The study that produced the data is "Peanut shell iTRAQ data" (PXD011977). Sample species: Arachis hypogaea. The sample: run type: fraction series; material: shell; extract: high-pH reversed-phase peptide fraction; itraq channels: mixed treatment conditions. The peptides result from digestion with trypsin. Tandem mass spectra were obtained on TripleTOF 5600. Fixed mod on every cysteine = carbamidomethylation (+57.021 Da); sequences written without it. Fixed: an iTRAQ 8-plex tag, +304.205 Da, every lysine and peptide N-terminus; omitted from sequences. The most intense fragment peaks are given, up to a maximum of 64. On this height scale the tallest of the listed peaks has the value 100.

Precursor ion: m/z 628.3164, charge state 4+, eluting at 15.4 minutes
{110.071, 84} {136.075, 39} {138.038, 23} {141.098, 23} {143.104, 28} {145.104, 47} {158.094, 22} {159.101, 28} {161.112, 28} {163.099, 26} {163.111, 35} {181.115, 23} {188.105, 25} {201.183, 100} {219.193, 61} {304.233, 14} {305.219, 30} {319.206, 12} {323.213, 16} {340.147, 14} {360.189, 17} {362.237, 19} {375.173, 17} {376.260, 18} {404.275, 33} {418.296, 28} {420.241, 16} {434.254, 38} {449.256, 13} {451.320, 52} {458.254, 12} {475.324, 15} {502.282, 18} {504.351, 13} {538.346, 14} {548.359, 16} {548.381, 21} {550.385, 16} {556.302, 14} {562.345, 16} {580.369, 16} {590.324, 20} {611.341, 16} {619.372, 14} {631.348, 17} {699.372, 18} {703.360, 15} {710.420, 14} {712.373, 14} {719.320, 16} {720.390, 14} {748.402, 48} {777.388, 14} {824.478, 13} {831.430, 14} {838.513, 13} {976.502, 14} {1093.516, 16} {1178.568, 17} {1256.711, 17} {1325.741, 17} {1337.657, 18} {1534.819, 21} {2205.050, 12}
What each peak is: 110.07 is immonium H, 451.32 is y1, 748.40 is b5, 136.08 is immonium Y, 418.30 is b1, 548.38 is y2, 1534.82 is y10, 590.32 is y7-18^2, 699.37 is y9^2, 562.35 is b3, 475.32 is b2, 619.37 is b4, 976.50 is b7
Proposed sequence: LGSGEPMHAESGYWRPK - 0.99
Elemental formula: C98[13C]14H172N30[15N]2O31S; Monoisotopic mass: 2509.2997 Da; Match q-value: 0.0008; Precursor neutral mass: 2509.236 Da